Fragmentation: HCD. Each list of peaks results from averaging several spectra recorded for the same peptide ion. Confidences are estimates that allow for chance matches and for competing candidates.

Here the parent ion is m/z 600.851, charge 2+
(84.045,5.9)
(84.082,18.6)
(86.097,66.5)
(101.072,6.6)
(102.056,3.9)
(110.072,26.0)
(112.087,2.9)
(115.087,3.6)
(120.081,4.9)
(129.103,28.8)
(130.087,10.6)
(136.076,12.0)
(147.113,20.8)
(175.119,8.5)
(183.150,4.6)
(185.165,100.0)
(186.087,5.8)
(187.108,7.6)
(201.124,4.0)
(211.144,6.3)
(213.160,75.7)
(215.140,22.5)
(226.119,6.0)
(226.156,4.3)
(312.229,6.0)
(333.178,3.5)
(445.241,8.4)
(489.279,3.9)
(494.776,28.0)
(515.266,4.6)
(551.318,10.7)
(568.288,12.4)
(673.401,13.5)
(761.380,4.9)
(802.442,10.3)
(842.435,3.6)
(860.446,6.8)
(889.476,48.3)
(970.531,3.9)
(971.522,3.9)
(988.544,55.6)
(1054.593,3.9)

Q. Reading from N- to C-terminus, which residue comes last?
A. K = lysine.

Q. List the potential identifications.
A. VIVSEALRGEK
Match probability: 99%
Alternatives: none in contention

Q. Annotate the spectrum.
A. 84.045 imm E-H2O | 84.082 imm K-NH3 | 86.097 imm L/I | 102.056 imm E | 112.087 imm R-NH3 | 129.103 y1-H2O | 130.087 y1-NH3 | 147.113 y1 | 185.165 a2 | 187.108 internal-VS | 213.160 b2 | 312.229 b3 | 333.178 y3 | 445.241 y8++ | 489.279 y4 | 494.776 y9++ | 551.318 y10++ | 673.401 y6 | 802.442 y7 | 889.476 y8 | 970.531 y9-H2O | 971.522 y9-NH3 | 988.544 y9 | 1054.593 b10

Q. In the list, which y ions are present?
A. y1, y3, y4, y6, y7, y8, y9 and y10.

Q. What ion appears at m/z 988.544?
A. The ion y9 gives the peak at m/z 988.544; it corresponds to the last 9 residues (VSEALRGEK), charge 1+.

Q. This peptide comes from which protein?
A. Protein ElaA (elaA, P0AEH3), residues 80 to 90.

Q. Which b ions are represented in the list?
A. b2, b3 and b10.